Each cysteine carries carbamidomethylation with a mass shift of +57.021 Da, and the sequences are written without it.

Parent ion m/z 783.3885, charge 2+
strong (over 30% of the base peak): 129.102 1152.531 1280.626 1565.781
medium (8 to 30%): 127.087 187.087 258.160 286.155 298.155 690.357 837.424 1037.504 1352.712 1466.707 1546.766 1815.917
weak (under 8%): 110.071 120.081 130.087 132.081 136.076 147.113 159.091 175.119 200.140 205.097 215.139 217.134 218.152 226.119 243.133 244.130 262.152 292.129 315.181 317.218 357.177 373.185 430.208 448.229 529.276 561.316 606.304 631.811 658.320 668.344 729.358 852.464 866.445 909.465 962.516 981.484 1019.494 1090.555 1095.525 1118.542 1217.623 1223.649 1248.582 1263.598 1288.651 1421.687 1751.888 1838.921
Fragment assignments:
y1 +R	175.119
y2 +S	262.152
y3 +W	448.229
y4 +I	561.316
y5 +E	690.357
y6 +F	837.424
y8 +EA	1037.504
y9 +D	1152.531
y10 +K	1280.626
y11 +W	1466.707
b2 +VW	286.155
b4 +KD	529.276
b5 +E	658.320
b6 +A	729.358
b9 +FEI	1118.542
y8-18	1019.494
y10-17	1263.598
y10-18^2	631.811
a2	258.160
a9	1090.555
p	1565.781
internal EI-28	215.139
internal EI	243.133
internal KD	244.130
internal WK	315.181
internal WKD	430.208
immonium F	120.081
immonium W	159.091
Top candidate: VWKDEAFEIWSR, 99%
Calculated monoisotopic mass: 1564.7674 Da; Precursor mass error: -3.2 ppm; Share of listed intensity explained: 66%; Bonds covered: 11 of 11; Residues the ladder does not order: none

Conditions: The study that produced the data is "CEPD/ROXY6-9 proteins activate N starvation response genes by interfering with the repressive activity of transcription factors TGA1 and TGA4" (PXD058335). Sample species: Arabidopsis thaliana. Sample details: strain: Col-0; material: root; treatment: biotin 150 µM, 1 h; extract: streptavidin pull-down of biotinylated proteins. Protease used: trypsin. Tandem mass spectra were obtained on Q Exactive HF. Charge deconvolution was applied to those fragments whose charge was readable.